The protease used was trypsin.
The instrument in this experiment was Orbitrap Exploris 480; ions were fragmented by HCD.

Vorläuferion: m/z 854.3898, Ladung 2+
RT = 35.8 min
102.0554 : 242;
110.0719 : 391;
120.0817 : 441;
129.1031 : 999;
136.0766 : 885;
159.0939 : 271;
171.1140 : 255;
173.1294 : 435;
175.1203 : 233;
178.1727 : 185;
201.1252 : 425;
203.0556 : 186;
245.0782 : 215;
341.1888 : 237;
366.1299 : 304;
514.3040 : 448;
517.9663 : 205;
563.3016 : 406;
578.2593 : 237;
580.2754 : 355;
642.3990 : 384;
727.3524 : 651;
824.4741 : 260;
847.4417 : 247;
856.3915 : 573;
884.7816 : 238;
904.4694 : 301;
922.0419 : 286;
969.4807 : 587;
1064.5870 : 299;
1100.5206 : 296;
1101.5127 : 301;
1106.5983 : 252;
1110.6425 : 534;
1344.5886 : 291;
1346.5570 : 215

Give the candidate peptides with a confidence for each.
ISYDEMLEFSSMGAK
Certainty: 0.99

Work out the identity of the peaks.
y6+ 580.2754
y7+ 727.3524
y8+ 856.3915
y9+ 969.4807
y10+ 1100.5206
y12+ 1344.5886
b2+ 201.1252
y1-H2O+ 129.1031
a2+ 173.1294
internal SYD 366.1299
Imm-E 102.0554
Imm-F 120.0817
Imm-Y 136.0766

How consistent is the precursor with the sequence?
From the calculated m/z, 854.3839, an error of +7.0 ppm follows.